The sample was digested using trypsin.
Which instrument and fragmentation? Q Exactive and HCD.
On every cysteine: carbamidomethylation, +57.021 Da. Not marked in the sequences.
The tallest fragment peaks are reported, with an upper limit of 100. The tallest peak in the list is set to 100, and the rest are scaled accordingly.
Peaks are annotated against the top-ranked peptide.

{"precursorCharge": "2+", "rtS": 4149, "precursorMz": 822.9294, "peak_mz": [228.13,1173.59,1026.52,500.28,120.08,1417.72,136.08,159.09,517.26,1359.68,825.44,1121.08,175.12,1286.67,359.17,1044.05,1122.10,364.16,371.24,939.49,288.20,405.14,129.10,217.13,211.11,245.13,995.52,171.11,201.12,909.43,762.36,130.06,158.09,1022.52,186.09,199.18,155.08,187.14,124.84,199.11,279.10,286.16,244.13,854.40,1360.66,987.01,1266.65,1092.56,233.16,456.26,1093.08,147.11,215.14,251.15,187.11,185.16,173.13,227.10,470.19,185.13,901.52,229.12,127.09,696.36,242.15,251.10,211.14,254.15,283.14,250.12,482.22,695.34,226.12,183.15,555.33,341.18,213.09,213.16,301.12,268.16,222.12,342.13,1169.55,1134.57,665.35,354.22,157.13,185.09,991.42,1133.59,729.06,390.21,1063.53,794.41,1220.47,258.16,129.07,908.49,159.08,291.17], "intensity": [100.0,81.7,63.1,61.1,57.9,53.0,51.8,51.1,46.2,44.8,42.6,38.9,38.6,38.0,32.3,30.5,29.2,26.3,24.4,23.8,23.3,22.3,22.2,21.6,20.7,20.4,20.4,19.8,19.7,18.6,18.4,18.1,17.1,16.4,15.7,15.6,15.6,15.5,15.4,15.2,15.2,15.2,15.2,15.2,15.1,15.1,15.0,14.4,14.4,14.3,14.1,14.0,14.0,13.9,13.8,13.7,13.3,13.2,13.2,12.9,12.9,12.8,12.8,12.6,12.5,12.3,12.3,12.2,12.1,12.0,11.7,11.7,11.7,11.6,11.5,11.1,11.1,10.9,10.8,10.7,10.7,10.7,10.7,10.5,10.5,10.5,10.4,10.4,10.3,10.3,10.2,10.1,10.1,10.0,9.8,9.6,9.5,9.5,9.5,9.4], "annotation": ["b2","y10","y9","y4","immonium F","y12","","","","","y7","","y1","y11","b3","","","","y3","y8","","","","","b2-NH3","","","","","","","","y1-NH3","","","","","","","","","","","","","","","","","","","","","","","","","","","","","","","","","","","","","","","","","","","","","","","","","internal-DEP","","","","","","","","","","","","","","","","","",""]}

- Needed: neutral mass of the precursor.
  First m/z − 1.00728, then × 2: 1643.844 Da.

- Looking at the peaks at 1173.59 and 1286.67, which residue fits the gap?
  Peak-to-peak difference 113.08; matches leucine or isoleucine (L/I), residue mass 113.08.

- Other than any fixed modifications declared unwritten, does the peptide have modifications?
  None to report.

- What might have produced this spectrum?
  VQMLFSNPLDEPVR (confidence 0.90)

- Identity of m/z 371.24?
  m/z 371.24 is labelled y3, which refers to the last 3 residues (PVR), charge 1+.